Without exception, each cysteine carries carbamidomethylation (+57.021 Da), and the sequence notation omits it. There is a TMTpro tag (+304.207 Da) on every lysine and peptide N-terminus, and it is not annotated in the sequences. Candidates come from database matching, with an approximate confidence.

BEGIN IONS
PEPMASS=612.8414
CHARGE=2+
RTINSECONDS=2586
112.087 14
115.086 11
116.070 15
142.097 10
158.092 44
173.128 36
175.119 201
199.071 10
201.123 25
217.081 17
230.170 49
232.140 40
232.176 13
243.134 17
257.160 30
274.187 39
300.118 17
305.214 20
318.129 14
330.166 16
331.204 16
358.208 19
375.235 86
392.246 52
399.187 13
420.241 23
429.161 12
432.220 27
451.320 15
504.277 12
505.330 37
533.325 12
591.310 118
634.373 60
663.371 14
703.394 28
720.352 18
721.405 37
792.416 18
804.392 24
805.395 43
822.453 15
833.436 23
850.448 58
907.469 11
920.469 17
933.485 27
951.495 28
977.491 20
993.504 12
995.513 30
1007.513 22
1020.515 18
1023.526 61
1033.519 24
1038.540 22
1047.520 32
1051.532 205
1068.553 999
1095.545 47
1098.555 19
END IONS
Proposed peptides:
  SIESETVR - confident, 99%
Chemical formula: C45[13C]7H90N12[15N]2O19
Theoretical neutral mass: 1223.6682 Da
Precursor error: +0.0 ppm
Explained intensity: 34%
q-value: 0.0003
Observed mass: 1223.668 Da
Identified fragments: 175.119 [y1]; 274.187 [y2]; 375.235 [y3]; 504.277 [y4]; 591.310 [y5]; 720.352 [y6]; 833.436 [y7]; 392.246 [b1]; 505.330 [b2]; 634.373 [b3]; 721.405 [b4]; 850.448 [b5]; 951.495 [b6]; 158.092 [y1-NH3]; 257.160 [y2-NH3]; 358.208 [y3-NH3]; 703.394 [b4-H2O]; 933.485 [b6-H2O]; 822.453 [a5]; 300.118 [internal SET-H2O]; 318.129 [internal SET]; 330.166 [internal IES]; 112.087 [imm. R-NH3]; 305.214 [cleaved tag]

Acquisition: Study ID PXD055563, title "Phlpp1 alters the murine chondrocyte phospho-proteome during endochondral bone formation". The origin of the sample is Mus musculus. Sample conditions: material: chondrocytes; extract: total protein (unenriched); fraction: 02. The peptides come from proteins digested with trypsin. Acquisition instrument: Orbitrap Fusion Lumos.